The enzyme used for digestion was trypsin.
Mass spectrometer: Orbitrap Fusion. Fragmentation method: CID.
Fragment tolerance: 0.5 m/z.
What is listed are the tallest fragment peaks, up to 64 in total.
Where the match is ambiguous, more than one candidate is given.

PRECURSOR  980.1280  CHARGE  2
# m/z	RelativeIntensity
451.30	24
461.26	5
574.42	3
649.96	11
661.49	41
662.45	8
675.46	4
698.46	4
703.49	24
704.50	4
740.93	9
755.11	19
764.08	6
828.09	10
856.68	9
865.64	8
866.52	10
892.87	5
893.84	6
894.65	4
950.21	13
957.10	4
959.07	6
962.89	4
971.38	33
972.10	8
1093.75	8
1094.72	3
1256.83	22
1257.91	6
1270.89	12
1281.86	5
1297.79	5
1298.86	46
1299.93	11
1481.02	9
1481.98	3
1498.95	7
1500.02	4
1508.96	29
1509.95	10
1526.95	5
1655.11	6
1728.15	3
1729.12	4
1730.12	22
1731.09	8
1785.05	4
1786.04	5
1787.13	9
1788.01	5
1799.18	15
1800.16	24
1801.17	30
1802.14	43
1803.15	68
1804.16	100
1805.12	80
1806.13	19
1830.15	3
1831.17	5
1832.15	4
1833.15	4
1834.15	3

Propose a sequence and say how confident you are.
* [+304.2071]-RLEYK[+304.2071]PIK[+304.2071] (secure)

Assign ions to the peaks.
451.30 -> y1+ | 461.26 -> b1+ | 574.42 -> b2+ | 649.96 -> b5++ | 661.49 -> y3+ | 662.45 -> y3+ 13C | 675.46 -> a3+ | 698.46 -> b6++ | 703.49 -> b3+ | 704.50 -> b3+ 13C | 755.11 -> b7++ | 866.52 -> b4+ | 971.38 -> precursor-H2O++ | 1093.75 -> y4+ | 1094.72 -> y4+ 13C | 1256.83 -> y5+ | 1257.91 -> y5+ 13C | 1270.89 -> a5+ | 1281.86 -> b5-NH3+ | 1298.86 -> b5+ | 1299.93 -> b5+ 13C | 1481.02 -> y7-H2O+ or a7+ | 1498.95 -> y7+ | 1500.02 -> y7+ 13C | 1508.96 -> b7+ | 1509.95 -> b7+ 13C

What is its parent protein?
Pyruvate carboxylase, mitochondrial (PC, P11498), residues 31 to 38.

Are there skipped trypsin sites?
Count: 1. Location: after R1.

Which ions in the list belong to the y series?
y1, y3, y4, y5 and y7.